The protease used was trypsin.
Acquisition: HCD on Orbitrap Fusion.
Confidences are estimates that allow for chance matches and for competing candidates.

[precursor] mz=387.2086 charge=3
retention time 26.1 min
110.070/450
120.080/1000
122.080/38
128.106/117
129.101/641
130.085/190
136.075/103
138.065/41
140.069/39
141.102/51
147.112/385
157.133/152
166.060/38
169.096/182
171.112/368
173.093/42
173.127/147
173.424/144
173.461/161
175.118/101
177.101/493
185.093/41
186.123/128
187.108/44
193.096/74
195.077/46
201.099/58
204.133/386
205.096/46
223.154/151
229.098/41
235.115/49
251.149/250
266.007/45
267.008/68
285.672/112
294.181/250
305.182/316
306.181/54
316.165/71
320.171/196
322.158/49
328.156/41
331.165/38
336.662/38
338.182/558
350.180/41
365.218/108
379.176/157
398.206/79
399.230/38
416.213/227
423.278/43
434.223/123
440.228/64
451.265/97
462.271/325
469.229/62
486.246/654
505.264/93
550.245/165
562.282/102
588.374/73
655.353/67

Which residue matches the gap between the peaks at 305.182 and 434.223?
The gap comes to 129.041. The residue that fits is glutamate (E), residue mass 129.043.

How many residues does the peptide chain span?
The peptide is 11 residues long.

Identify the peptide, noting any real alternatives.
SLHLFGAETGK
Confidence: 0.99
Lower-ranked matches: none close

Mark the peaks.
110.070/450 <imm H>
120.080/1000 <imm F>
122.080/38 <none>
128.106/117 <none>
129.101/641 <y1-H2O+>
130.085/190 <y1-NH3+>
136.075/103 <none>
138.065/41 <none>
140.069/39 <none>
141.102/51 <none>
147.112/385 <y1+>
157.133/152 <none>
166.060/38 <none>
169.096/182 <none>
171.112/368 <none>
173.093/42 <none>
173.127/147 <a2+>
173.424/144 <none>
173.461/161 <none>
175.118/101 <none>
177.101/493 <internal FG-CO>
185.093/41 <none>
186.123/128 <y2-H2O+>
187.108/44 <y2-NH3+>
193.096/74 <none>
195.077/46 <none>
201.099/58 <none>
204.133/386 <y2+>
205.096/46 <internal FG>
223.154/151 <internal LH-CO>
229.098/41 <none>
235.115/49 <none>
251.149/250 <internal LH>
266.007/45 <none>
267.008/68 <none>
285.672/112 <none>
294.181/250 <none>
305.182/316 <y3+>
306.181/54 <none>
316.165/71 <none>
320.171/196 <b3-H2O+>
322.158/49 <none>
328.156/41 <none>
331.165/38 <none>
336.662/38 <none>
338.182/558 <b3+>
350.180/41 <none>
365.218/108 <none>
379.176/157 <none>
398.206/79 <none>
399.230/38 <none>
416.213/227 <y4-H2O+>
423.278/43 <none>
434.223/123 <y4+>
440.228/64 <none>
451.265/97 <b4+>
462.271/325 <none>
469.229/62 <none>
486.246/654 <none>
505.264/93 <y5+>
550.245/165 <none>
562.282/102 <y6+>
588.374/73 <none>
655.353/67 <b6+>

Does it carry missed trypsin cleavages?
None.